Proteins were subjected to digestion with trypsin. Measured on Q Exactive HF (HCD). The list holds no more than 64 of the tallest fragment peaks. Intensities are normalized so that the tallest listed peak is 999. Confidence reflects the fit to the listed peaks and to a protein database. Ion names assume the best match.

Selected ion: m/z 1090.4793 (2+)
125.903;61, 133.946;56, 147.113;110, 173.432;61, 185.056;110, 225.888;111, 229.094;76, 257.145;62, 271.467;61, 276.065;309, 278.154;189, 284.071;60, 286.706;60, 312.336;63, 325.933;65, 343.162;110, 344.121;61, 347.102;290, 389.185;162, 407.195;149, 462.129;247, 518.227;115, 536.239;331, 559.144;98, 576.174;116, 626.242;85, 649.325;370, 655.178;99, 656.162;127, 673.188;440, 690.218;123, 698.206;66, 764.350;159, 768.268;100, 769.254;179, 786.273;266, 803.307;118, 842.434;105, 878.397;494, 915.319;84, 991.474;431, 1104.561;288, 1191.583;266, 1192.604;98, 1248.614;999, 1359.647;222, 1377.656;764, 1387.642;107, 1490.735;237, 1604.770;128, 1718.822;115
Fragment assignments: 147.113 (y1), 229.094 (int. NN), 276.065 (b2), 278.154 (y2), 343.162 (int. LND), 344.121 (int. DNN), 347.102 (b3), 389.185 (y3-H2O), 407.195 (y3), 462.129 (b4), 518.227 (y4-H2O), 536.239 (y4), 559.144 (b5-NH3), 576.174 (b5), 649.325 (y5), 673.188 (b6-NH3), 690.218 (b6), 764.350 (y6), 786.273 (b7-NH3), 803.307 (b7), 878.397 (y7), 915.319 (b8-NH3), 991.474 (y8), 1104.561 (y9), 1191.583 (y10), 1248.614 (y11), 1359.647 (y12-H2O), 1377.656 (y12), 1490.735 (y13), 1604.770 (y14), 1718.822 (y15)
Peptide: C(cam)DADNNLEGSLLNDIEEMK
How sure: 99%
Modified residues: carbamidomethylation on C1
Chemical formula: C87H142N24O37S2
Error: +1.4 ppm
Share of listed intensity explained: 82%
Backbone bonds with an ion: 17 of 18
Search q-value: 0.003
Precursor neutral mass: 2178.944 Da
Termini: one end was not made by the enzyme